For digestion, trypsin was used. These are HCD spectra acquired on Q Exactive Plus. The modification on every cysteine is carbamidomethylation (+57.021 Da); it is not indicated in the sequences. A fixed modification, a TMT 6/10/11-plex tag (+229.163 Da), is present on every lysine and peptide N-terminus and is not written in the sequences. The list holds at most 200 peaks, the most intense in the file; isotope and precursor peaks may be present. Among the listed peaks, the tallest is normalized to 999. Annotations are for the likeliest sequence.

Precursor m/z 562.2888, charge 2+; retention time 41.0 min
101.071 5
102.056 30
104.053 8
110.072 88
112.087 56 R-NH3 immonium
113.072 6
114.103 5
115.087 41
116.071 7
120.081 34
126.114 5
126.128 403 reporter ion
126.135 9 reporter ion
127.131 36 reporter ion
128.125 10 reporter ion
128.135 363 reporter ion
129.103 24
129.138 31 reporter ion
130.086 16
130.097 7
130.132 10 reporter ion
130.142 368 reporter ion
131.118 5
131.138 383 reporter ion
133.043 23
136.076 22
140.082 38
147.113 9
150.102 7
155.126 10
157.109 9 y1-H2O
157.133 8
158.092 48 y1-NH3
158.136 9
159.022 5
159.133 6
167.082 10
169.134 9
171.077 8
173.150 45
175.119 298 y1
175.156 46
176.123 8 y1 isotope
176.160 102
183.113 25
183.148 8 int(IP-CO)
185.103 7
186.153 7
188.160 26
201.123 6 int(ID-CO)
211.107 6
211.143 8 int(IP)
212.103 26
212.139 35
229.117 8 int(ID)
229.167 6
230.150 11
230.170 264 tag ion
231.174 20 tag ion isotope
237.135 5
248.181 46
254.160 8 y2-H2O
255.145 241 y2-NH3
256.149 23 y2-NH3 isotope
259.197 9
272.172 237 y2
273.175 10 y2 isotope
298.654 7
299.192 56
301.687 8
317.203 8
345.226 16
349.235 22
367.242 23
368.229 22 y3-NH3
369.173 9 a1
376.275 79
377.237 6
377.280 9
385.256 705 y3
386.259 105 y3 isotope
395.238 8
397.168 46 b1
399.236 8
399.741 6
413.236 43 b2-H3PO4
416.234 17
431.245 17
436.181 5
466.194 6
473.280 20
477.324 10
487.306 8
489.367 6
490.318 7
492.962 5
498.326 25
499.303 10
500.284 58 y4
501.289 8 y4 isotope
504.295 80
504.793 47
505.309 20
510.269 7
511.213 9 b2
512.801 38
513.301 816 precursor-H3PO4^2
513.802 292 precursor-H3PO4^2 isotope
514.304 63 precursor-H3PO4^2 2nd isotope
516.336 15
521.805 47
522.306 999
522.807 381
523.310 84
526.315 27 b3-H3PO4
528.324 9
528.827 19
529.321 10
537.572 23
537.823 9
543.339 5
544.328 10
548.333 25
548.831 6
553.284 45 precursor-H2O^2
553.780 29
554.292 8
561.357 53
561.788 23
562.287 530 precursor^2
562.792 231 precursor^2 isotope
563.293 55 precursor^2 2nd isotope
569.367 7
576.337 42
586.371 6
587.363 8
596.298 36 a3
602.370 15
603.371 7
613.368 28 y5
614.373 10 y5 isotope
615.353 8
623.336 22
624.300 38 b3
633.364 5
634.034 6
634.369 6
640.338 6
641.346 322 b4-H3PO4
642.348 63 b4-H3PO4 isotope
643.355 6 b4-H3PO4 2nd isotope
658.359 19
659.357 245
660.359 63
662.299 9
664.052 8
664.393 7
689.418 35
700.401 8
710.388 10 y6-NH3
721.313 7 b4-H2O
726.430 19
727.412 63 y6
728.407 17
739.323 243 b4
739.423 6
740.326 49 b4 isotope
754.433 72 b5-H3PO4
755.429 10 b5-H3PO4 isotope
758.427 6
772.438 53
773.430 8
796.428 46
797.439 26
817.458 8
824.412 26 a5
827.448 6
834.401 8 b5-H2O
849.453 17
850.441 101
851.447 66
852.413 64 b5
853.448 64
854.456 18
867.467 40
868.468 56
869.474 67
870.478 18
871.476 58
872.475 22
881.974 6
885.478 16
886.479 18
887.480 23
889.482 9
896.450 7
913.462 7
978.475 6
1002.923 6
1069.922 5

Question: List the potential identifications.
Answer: S(ph)NIDIPR (very high, 99%)

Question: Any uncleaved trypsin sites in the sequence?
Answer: No.